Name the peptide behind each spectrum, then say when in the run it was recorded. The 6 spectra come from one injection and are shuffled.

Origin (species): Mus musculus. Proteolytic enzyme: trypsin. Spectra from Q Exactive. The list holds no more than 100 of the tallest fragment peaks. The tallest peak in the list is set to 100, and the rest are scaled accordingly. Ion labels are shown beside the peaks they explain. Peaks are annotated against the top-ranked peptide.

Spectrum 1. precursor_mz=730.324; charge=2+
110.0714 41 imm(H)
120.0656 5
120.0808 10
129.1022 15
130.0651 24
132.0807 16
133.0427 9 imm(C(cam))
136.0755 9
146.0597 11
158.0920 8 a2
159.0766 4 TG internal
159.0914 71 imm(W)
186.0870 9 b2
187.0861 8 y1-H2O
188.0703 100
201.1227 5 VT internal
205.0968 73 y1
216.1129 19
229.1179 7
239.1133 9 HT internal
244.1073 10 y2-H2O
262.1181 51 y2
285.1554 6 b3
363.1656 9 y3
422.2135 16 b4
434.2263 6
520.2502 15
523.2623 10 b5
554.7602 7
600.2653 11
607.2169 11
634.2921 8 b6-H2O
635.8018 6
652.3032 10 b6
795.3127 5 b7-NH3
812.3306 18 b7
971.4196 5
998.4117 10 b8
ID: NAVHTEC[Carbamidomethyl]WVTGW
Posterior probability: 99%
Alternative assignments: none in contention
Recorded at 53.9 min

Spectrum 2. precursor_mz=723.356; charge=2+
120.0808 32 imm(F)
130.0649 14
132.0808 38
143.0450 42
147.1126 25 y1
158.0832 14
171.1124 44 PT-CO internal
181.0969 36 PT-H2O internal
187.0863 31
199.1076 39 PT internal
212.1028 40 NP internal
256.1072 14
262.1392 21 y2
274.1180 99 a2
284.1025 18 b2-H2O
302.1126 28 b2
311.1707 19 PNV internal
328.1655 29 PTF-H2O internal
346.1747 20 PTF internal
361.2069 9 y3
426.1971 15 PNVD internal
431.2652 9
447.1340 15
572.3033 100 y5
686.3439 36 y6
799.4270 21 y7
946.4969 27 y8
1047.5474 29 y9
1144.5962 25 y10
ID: DWPTFLNPNVDK
Posterior probability: 99%
Alternative assignments: none in contention
Recorded at 65.0 min

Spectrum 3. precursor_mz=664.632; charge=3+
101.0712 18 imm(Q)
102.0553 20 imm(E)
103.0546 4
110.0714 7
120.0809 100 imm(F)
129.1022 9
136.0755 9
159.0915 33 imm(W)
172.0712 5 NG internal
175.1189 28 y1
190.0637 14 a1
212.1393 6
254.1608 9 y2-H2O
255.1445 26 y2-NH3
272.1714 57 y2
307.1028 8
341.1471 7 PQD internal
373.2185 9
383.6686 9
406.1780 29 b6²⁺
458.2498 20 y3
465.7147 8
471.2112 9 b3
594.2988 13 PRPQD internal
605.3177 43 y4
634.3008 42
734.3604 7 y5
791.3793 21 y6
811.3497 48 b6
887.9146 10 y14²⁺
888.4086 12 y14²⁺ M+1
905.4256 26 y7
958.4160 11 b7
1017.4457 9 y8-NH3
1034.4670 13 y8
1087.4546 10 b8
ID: [Carbamidomethyl]-C[Carbamidomethyl]PRPQDFENGEFWPR
Posterior probability: 90%
Alternative assignments: none in contention
Recorded at 52.3 min

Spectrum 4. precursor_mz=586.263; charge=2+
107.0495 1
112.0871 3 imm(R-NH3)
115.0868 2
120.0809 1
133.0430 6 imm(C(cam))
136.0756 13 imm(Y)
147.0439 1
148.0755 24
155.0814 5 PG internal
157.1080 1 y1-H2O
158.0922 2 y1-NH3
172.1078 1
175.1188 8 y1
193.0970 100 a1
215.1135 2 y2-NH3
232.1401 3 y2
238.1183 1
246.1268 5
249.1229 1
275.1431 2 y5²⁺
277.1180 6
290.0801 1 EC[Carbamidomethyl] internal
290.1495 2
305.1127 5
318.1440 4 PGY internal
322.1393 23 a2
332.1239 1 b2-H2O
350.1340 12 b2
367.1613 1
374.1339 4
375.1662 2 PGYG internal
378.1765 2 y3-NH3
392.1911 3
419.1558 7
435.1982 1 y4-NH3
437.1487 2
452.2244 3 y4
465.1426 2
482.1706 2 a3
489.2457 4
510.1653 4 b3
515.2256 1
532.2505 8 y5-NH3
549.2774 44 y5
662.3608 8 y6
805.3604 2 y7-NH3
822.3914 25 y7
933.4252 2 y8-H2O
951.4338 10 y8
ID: [Carbamidomethyl]-YEC[Carbamidomethyl]LPGYGR
Posterior probability: 85%
Alternative assignments: none in contention
Recorded at 38.0 min

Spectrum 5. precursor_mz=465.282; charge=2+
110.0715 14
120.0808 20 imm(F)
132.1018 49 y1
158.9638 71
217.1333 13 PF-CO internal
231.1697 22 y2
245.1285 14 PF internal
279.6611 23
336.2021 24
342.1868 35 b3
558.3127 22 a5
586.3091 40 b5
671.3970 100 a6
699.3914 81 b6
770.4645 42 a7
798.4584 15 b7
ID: ANRPFLVL
Posterior probability: 99%
Alternative assignments: none in contention
Recorded at 51.7 min

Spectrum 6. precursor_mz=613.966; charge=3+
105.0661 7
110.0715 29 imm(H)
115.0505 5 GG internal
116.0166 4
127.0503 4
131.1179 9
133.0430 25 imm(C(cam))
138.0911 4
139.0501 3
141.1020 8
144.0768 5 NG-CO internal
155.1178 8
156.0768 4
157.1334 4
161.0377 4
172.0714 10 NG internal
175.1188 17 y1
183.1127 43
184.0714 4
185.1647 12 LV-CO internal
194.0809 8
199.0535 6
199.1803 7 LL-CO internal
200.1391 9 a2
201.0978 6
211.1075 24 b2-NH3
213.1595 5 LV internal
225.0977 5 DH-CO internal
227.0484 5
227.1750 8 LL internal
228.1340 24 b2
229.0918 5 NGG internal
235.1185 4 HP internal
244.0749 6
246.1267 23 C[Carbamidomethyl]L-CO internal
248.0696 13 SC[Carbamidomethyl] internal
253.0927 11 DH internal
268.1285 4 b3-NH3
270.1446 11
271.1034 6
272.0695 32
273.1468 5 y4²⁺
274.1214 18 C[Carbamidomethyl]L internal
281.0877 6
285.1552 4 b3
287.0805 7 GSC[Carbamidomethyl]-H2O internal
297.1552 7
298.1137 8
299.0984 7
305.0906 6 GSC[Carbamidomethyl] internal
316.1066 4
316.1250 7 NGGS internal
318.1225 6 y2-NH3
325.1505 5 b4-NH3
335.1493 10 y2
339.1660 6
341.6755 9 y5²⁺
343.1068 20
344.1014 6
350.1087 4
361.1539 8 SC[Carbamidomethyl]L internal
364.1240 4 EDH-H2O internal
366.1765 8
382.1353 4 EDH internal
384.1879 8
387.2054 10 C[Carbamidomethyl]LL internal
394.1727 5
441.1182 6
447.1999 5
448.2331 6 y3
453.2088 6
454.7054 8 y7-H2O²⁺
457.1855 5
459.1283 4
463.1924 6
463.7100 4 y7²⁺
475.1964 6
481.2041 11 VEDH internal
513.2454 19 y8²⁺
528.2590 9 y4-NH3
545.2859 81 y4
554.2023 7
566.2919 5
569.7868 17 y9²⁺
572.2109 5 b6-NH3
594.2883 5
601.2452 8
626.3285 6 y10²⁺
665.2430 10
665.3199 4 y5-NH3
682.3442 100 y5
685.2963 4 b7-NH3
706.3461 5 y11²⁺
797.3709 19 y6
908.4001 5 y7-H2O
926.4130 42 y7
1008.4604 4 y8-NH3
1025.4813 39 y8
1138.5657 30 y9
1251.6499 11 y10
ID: LNGGSC[Carbamidomethyl]LLVEDHPLC[Carbamidomethyl]R
Posterior probability: 99%
Alternative assignments: none in contention
Recorded at 41.4 min